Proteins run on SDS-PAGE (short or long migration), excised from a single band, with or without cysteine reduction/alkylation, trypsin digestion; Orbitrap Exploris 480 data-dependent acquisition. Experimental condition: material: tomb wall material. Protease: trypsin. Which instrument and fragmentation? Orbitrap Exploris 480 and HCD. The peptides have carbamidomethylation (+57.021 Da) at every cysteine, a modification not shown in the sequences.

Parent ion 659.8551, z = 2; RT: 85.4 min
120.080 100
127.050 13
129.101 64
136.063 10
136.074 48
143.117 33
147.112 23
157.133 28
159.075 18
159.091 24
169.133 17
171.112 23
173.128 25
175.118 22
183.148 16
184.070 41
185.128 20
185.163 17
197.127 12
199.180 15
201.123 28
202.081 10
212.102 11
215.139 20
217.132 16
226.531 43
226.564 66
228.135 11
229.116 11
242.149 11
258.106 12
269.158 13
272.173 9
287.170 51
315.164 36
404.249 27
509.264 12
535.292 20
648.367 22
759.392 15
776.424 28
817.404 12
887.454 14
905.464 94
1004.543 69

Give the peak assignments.
- 147.112: y1+
- 404.249: y4+
- 535.292: y5+
- 648.367: y6+
- 776.424: y7+
- 905.464: y8+
- 1004.543: y9+
- 202.081: b3+
- 315.164: b4+
- 129.101: y1-H2O+
- 759.392: y7-NH3+
- 887.454: y8-H2O+
- 127.050: b2-H2O+
- 184.070: b3-H2O+
- 287.170: a4+

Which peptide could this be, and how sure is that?
GSGLVEQLMGSLK (firm)

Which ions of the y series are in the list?
y1, y4, y5, y6, y7, y8 and y9.

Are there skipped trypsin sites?
Missed sites: 0.